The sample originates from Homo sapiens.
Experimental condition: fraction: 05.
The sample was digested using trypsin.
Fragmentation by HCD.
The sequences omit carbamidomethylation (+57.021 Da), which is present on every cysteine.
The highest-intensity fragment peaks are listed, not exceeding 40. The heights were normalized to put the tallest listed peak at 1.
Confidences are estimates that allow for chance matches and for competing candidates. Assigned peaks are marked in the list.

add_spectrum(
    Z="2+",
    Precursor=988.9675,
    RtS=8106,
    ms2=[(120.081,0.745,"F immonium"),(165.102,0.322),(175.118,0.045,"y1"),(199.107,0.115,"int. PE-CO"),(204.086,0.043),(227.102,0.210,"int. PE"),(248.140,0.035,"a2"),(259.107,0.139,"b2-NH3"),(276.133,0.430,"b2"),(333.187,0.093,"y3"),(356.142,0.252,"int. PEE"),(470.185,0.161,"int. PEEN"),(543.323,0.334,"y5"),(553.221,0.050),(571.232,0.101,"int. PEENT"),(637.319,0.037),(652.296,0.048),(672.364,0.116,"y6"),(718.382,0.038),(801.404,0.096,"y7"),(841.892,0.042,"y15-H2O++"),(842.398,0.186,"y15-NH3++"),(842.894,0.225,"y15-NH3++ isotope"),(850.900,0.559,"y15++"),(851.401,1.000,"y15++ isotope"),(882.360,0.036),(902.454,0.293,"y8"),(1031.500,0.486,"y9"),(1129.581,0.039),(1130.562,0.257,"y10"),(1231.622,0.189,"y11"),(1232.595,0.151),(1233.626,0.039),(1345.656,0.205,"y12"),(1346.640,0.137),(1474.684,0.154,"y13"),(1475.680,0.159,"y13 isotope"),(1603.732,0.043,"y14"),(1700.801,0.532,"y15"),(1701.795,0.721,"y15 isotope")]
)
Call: FQPEENTVETEEPLSAR at M+1
Certainty: 0.90
Could also be: nothing close
PTMs: none
Formula: C84H130N22O33
Monoisotopic mass: 1974.9171 Da
Backbone bonds with an ion: 13 of 16
Protein: GRAM domain-containing protein 4 (GRAMD4, Q6IC98)
Position in protein: 183-199
Taxon: Homo sapiens
Residues whose order the peaks leave open: F1-Q2, P13-L14, S15-A16